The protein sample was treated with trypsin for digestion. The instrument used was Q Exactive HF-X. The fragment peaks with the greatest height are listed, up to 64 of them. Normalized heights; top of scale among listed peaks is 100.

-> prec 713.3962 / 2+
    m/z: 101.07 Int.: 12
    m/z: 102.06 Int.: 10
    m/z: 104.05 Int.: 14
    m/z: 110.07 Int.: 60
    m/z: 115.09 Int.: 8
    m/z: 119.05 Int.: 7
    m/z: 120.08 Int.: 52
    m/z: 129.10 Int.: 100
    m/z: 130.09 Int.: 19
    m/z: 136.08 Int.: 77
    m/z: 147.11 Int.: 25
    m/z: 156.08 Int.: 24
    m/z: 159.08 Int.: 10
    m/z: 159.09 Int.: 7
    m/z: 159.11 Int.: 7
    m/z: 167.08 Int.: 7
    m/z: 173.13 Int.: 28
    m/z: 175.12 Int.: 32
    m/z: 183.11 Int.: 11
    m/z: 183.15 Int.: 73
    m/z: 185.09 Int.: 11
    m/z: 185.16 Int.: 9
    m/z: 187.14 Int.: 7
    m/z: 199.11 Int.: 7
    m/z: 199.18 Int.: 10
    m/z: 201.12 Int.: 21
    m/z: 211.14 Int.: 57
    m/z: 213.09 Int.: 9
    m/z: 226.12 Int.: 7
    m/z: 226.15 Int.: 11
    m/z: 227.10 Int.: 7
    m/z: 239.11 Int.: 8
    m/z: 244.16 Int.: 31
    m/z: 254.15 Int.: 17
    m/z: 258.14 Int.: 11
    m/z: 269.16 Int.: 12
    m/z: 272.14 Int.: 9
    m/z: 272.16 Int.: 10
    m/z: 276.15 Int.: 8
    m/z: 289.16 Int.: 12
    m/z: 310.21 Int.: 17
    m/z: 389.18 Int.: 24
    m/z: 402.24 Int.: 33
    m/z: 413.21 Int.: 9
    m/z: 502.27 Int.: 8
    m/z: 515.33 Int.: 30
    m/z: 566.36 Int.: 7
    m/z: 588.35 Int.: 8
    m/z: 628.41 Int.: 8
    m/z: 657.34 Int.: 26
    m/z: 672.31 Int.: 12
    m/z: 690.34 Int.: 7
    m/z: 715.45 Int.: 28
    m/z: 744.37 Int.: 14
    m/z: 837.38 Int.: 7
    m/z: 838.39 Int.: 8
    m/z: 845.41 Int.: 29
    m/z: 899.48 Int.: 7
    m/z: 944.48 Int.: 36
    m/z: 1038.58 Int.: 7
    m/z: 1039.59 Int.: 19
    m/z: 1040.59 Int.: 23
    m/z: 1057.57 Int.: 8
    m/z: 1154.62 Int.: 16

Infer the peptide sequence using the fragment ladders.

Neutral precursor mass: 1424.778 Da, from m/z 713.3962 at charge 2+.

y-ion series, C-terminus onward, starting at 19.018 (water plus a proton):
y1 156.08: +137.06 = H
y2 269.16: +113.08 = L/I
y? 657.34: +388.18 = an unread stretch
y? 744.37: +87.03 = S
y? 845.41: +101.04 = T
y? 944.48: +99.07 = V
y? 1057.57: +113.09 = L/I
y? 1154.62: +97.05 = P
Beyond the last y ion, up to the whole peptide (MH+): 271.17 = an unread stretch

b ions, from the N-terminus, starting at a proton (1.007):
b2 159.08: +158.07 = a gap that may be A + S, or G + T (this step gives no order)
b3 272.16: +113.08 = L/I

Sequence with mass gaps: <gap 158.07>LPLVTS<gap 388.18>LH. Each L may be isoleucine.

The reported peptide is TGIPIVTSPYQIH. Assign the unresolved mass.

158.07 = TG (calculated 158.069)
388.18 = PYQ (calculated 388.175)
Whole peptide: calculated 1424.766 Da, measured 1424.778.

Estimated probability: 90%
Peak labels: immonium Q = 101.07, immonium H = 110.07, immonium Y = 136.08, y_1 = 156.08, b_2 = 159.08, a_3 = 244.16, b_3-H2O = 254.15, y_2 = 269.16, b_3 = 272.16, int(PIV) = 310.21, int(PYQ) = 389.18, int(PYQI) = 502.27, y_5 = 657.34, y_6 = 744.37, y_7 = 845.41, y_8 = 944.48, y_9 = 1057.57, y_10 = 1154.62